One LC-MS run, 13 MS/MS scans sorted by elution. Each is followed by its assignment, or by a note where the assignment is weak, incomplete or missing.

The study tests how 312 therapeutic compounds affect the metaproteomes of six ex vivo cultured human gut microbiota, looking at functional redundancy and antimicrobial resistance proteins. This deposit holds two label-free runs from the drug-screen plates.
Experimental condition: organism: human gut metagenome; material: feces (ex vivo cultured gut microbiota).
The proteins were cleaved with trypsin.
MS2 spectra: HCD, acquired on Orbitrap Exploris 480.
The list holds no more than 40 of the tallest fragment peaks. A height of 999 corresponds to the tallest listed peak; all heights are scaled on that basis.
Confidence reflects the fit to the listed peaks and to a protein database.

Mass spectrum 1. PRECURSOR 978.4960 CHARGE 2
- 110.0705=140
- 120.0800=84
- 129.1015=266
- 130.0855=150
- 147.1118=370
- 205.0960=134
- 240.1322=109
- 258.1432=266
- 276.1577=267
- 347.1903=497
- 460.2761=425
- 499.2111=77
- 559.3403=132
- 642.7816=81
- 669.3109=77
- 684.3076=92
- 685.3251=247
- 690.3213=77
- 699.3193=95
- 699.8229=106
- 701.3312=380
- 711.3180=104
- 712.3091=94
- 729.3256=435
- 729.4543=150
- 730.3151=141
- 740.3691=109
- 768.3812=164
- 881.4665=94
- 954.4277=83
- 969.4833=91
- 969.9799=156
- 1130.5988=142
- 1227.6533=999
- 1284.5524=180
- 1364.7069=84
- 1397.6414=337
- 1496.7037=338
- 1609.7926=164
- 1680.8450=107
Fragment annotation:
147.1118: y(1)
276.1577: y(2)
347.1903: y(3)
460.2761: y(4)
559.3403: y(5)
729.4543: y(7)
1130.5988: y(12)
1227.6533: y(13)
1364.7069: y(14)
205.0960: b(2)
729.3256: b(7)
954.4277: b(10)
1284.5524: b(14)
642.7816: b(14)²⁺
1397.6414: b(15)
699.3193: b(15)²⁺
1496.7037: b(16)
1609.7926: b(17)
1680.8450: b(18)
129.1015: y(1)-H2O
130.0855: y(1)-NH3
258.1432: y(2)-H2O
711.3180: b(7)-H2O
712.3091: b(7)-NH3
690.3213: b(15)-H2O²⁺
701.3312: a(7)
969.4833: p-H2O²⁺
969.9799: p-NH3²⁺
499.2111: internal PGATGD
110.0705: imm H
120.0800: imm F
699.8229: b(15)²⁺ 13C
Peptide call: GFATTNHPGATGDGLVLAEK
Match confidence: confident
Other possibilities: none

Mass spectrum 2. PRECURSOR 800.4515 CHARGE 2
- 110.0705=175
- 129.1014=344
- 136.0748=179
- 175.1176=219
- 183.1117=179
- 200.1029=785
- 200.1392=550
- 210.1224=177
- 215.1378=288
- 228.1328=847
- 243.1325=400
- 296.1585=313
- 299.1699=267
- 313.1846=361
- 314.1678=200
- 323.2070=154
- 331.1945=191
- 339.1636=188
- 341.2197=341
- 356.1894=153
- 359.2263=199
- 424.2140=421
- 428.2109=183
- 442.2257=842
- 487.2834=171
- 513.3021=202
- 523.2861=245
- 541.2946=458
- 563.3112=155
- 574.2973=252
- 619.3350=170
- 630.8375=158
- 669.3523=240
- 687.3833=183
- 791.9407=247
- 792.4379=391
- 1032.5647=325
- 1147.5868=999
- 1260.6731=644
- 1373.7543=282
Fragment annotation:
175.1176: y(1)
619.3350: y(5)
1032.5647: y(9)
228.1328: b(2)
341.2197: b(3)
210.1224: b(2)-H2O
323.2070: b(3)-H2O
200.1392: a(2)
791.9407: p-NH3²⁺
792.4379: p-NH3²⁺ 13C
Peptide call: QVIINGEKVTITER
Match confidence: probable
Other possibilities: none

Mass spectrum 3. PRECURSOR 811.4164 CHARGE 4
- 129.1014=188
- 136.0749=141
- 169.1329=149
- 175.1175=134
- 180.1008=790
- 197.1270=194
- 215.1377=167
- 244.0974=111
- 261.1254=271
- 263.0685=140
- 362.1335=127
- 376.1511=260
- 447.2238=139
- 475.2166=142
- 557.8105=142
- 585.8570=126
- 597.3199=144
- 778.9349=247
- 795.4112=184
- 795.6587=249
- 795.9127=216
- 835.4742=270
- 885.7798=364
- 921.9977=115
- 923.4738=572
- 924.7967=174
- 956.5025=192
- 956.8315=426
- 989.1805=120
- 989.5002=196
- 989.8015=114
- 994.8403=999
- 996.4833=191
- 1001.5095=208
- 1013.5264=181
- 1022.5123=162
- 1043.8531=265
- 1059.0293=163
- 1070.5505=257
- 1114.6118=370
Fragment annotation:
585.8570: y(10)²⁺
778.9349: y(14)²⁺
835.4742: y(15)²⁺
1001.5095: y(18)²⁺
1059.0293: y(19)²⁺
885.7798: y(24)³⁺
923.4738: y(25)³⁺
956.5025: y(26)³⁺
994.8403: y(27)³⁺
1043.8531: y(28)³⁺
261.1254: b(2)
376.1511: b(3)
475.2166: b(4)
129.1014: y(1)-H2O
197.1270: b(2)-CH4SO
447.2238: a(4)
795.4112: p-CH4SO⁴⁺
263.0685: internal M(ox)D
362.1335: internal M(ox)DV
795.6587: p-CH4SO⁴⁺ 13C
795.9127: p-CH4SO⁴⁺ 13C2
956.8315: y(26)³⁺ 13C
Peptide call: IM(ox)DVLGRPIDDC(cam)GDIGAEEVRPIHRPAPK
Match confidence: probable
Other possibilities: none

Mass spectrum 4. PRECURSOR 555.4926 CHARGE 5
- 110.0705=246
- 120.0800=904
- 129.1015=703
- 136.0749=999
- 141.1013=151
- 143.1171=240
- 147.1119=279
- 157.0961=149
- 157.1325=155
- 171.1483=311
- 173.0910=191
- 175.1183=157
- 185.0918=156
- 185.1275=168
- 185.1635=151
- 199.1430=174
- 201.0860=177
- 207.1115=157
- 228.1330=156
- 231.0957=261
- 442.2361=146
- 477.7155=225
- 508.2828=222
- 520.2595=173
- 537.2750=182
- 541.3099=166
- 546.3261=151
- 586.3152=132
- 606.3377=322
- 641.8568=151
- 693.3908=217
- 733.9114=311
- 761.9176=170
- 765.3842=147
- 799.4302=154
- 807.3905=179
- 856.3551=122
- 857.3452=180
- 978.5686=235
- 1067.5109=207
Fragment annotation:
147.1119: y(1)
442.2361: y(4)
541.3099: y(5)
978.5686: y(9)
761.9176: y(14)²⁺
508.2828: y(14)³⁺
477.7155: b(9)²⁺
1067.5109: b(10)
129.1015: y(1)-H2O
110.0705: imm H
136.0749: imm Y
Peptide call: YGEGAHIEPLPSPAM(ox)TKPNLLVTHGK
Match confidence: probable
Other possibilities: none

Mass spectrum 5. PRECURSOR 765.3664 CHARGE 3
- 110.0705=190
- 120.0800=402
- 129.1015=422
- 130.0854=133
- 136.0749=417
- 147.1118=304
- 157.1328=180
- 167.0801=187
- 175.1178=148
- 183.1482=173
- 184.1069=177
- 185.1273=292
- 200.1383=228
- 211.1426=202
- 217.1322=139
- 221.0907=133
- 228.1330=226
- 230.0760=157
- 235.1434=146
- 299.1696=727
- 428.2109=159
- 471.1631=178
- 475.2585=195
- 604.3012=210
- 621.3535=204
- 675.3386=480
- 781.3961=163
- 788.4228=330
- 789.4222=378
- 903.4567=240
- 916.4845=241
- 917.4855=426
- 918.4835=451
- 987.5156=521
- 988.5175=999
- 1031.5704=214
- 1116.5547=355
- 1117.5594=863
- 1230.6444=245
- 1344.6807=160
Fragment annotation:
147.1118: y(1)
781.3961: y(14)²⁺
903.4567: y(16)²⁺
129.1015: y(1)-H2O
130.0854: y(1)-NH3
471.1631: b(5)-H2O
110.0705: imm H
120.0800: imm F
Peptide call: QMGGDPFSNFASTHDKNTLVK
Match confidence: possible
Other possibilities: none
Looks chimeric with: IANLEAQLAEAQTR (2+), giving y(1) 175.1178, b(2) 185.1273, b(3) 299.1696, y(5) 604.3012, y(6) 675.3386, y(7) 788.4228, y(8) 916.4845, y(9) 987.5156

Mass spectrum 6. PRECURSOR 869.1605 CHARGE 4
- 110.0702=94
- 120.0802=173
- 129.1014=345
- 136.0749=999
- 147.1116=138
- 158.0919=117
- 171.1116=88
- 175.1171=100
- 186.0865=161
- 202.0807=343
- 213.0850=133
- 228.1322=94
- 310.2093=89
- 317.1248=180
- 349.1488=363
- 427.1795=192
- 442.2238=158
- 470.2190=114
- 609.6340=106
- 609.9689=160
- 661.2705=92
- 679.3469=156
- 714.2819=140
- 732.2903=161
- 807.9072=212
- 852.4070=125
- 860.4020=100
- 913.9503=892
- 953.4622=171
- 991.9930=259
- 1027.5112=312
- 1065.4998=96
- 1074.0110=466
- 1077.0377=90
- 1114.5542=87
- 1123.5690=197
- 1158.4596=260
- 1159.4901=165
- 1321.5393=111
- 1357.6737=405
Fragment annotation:
147.1116: y(1)
953.4622: y(9)
1123.5690: y(11)
1357.6737: y(13)
679.3469: y(13)²⁺
807.9072: y(16)²⁺
913.9503: y(18)²⁺
609.6340: y(18)³⁺
991.9930: y(20)²⁺
1027.5112: y(21)²⁺
1077.0377: y(22)²⁺
186.0865: b(2)
317.1248: b(3)
732.2903: b(8)
1158.4596: b(12)
1321.5393: b(13)
129.1014: y(1)-H2O
714.2819: b(8)-H2O
158.0919: a(2)
171.1116: internal VA
213.0850: internal PD
228.1322: internal VAG
349.1488: internal YAN
427.1795: internal PDVD
470.2190: internal PDSGL
110.0702: imm H
136.0749: imm Y
609.9689: y(18)³⁺ 13C
Peptide call: NAMADGTAPDVDYVAGVPDSGLPHGIGYANESGKK
Match confidence: probable
Other possibilities: none

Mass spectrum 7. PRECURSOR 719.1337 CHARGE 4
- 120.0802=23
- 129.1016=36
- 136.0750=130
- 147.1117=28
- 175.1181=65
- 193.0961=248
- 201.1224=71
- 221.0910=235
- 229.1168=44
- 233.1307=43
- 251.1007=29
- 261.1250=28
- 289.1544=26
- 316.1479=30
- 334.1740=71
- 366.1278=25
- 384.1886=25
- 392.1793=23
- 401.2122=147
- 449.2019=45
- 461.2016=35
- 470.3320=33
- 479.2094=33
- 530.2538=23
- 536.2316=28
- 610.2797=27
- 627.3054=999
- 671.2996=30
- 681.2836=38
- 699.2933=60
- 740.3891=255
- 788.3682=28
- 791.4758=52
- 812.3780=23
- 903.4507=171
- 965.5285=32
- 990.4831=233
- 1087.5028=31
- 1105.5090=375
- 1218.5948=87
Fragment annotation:
147.1117: y(1)
470.3320: y(4)
791.4758: y(7)
965.5285: y(17)²⁺
261.1250: b(2)
461.2016: b(4)
129.1016: y(1)-H2O
233.1307: a(2)
Peptide call: M(ox)LEAAGQQVPEDKVTLEINPSHPLLK
Match confidence: possible
Other possibilities: none

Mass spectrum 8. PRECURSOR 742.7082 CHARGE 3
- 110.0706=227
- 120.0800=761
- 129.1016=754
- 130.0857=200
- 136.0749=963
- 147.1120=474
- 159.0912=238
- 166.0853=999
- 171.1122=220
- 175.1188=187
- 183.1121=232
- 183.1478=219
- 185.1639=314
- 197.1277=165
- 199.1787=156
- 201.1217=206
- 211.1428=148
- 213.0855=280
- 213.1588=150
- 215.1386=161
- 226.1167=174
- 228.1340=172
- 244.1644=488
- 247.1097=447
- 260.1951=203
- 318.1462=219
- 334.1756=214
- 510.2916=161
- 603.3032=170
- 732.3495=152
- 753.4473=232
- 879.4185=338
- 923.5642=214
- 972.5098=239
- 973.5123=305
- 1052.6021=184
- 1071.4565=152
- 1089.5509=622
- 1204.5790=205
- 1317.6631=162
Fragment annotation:
147.1120: y(1)
260.1951: y(2)
603.3032: y(5)
732.3495: y(6)
879.4185: y(7)
1089.5509: y(9)
1204.5790: y(10)
1317.6631: y(11)
247.1097: b(2)
318.1462: b(3)
129.1016: y(1)-H2O
130.0857: y(1)-NH3
183.1121: b(2)-CH4SO
120.0800: imm F
Peptide call: VM(ox)AFTTNKLDPLFENNDLK
Match confidence: confident
Other possibilities: none

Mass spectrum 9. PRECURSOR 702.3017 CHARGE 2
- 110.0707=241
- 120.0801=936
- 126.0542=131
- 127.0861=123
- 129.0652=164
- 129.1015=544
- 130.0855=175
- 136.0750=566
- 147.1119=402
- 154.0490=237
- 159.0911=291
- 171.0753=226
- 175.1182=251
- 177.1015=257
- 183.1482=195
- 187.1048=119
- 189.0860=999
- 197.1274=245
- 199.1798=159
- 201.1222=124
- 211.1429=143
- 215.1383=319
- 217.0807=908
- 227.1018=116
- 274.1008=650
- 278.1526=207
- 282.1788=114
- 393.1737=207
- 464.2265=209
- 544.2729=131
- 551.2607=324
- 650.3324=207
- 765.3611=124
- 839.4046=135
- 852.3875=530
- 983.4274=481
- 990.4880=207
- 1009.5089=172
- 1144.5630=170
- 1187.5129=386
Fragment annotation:
147.1119: y(1)
278.1526: y(2)
464.2265: y(3)
551.2607: y(4)
650.3324: y(5)
765.3611: y(6)
852.3875: y(7)
983.4274: y(8)
1187.5129: y(10)
217.0807: b(2)
274.1008: b(3)
129.1015: y(1)-H2O
130.0855: y(1)-NH3
189.0860: a(2)
187.1048: internal VS
120.0801: imm F
159.0911: imm W
Peptide call: SEGFMSDVSWMK
Match confidence: confident
Other possibilities: none

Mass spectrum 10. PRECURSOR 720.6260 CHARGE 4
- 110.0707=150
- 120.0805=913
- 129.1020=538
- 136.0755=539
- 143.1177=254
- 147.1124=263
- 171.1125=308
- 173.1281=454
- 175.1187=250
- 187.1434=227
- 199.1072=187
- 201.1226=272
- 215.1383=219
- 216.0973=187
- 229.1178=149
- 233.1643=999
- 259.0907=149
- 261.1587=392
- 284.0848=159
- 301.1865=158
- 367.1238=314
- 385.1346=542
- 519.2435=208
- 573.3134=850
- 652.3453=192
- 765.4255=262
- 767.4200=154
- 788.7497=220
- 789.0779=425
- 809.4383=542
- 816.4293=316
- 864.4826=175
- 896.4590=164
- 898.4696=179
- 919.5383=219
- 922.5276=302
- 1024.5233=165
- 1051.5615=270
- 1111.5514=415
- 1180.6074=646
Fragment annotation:
175.1187: y(1)
573.3134: y(5)
788.7497: y(20)³⁺
898.4696: y(23)³⁺
284.0848: b(3)-H2O
385.1346: b(4)-H2O
120.0805: imm F
136.0755: imm Y
789.0779: y(20)³⁺ 13C
Peptide call: EGDTLPTLNYEKLDISKM(ox)ELPPGFR
Match confidence: possible
Other possibilities: none

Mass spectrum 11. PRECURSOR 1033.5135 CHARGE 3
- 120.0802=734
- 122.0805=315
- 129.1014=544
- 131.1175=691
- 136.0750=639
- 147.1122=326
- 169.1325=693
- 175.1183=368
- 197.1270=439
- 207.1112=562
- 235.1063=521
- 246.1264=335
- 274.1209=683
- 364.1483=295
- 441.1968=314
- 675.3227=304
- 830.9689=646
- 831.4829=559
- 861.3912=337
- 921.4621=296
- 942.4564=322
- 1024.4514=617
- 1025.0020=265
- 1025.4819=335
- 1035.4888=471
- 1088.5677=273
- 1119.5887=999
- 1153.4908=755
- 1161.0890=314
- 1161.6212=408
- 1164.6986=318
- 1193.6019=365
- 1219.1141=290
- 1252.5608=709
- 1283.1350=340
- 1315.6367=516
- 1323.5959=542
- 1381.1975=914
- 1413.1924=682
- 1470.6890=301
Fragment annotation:
175.1183: y(1)
1164.6986: y(11)
830.9689: y(16)²⁺
1119.5887: y(21)²⁺
1413.1924: y(26)²⁺
274.1209: b(2)
1024.4514: b(18)²⁺
1381.1975: y(26)-CH4SO²⁺
246.1264: a(2)
441.1968: internal PVED
136.0750: imm Y
Peptide call: IC(cam)PVEDM(ox)PYMADGRPADIVLNPLGVPSR
Match confidence: possible
Other possibilities: none

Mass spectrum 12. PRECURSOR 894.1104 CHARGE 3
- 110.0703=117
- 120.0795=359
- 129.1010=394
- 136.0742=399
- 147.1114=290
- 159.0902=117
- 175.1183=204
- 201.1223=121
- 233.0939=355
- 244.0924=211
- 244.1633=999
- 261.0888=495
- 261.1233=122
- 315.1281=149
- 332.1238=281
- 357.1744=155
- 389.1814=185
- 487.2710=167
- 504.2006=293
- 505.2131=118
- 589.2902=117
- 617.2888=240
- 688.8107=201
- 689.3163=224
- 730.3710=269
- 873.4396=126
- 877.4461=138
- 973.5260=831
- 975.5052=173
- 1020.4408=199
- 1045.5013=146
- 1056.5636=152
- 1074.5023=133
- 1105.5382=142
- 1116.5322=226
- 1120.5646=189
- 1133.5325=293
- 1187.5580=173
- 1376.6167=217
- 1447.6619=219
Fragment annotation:
147.1114: y(1)
244.1633: y(2)
973.5260: y(8)
487.2710: y(8)²⁺
1120.5646: y(9)
261.0888: b(2)
332.1238: b(3)
1020.4408: b(10)
1133.5325: b(11)
1376.6167: b(13)
688.8107: b(13)²⁺
1447.6619: b(14)
129.1010: y(1)-H2O
1056.5636: y(9)-CH4SO
233.0939: a(2)
1105.5382: a(11)
244.0924: internal QD
261.1233: internal LM(ox)
315.1281: internal QDA
357.1744: internal IQD
389.1814: internal PYQ
617.2888: internal PYQDL
730.3710: internal PYQDLL
120.0795: imm F
136.0742: imm Y
689.3163: b(13)²⁺ 13C
Peptide call: MEAAGADRFAIQDALM(ox)PYQDLLPK
Match confidence: probable
Other possibilities: none

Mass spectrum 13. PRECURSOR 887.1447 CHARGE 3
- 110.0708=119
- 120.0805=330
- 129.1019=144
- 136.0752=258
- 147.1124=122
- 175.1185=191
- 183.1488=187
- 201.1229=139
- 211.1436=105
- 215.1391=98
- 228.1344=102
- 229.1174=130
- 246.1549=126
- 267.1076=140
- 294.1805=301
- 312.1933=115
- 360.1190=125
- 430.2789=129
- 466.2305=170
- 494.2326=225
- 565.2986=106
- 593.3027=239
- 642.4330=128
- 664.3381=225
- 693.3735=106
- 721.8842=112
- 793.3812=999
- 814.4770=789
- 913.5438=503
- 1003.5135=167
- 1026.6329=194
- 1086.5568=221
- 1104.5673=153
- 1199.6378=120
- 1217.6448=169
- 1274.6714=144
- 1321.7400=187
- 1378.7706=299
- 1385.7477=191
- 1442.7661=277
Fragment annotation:
175.1185: y(1)
246.1549: y(2)
430.2789: y(4)
642.4330: y(6)
814.4770: y(8)
913.5438: y(9)
1026.6329: y(10)
1385.7477: y(13)
693.3735: y(13)²⁺
1442.7661: y(14)
721.8842: y(14)²⁺
267.1076: b(2)
494.2326: b(5)
593.3027: b(6)
664.3381: b(7)
793.3812: b(8)
1003.5135: b(10)
1104.5673: b(11)
1217.6448: b(12)
1274.6714: b(13)
1321.7400: y(13)-CH4SO
1378.7706: y(14)-CH4SO
1086.5568: b(11)-H2O
1199.6378: b(12)-H2O
183.1488: internal PI-CO
211.1436: internal PI
215.1391: internal IT
228.1344: internal AGV
294.1805: internal PIT-H2O
312.1933: internal PIT
360.1190: internal PDM(ox)
110.0708: imm H
Peptide call: HEAGVVAEPITIGPDM(ox)LVGDVIALAR
Match confidence: confident
Other possibilities: none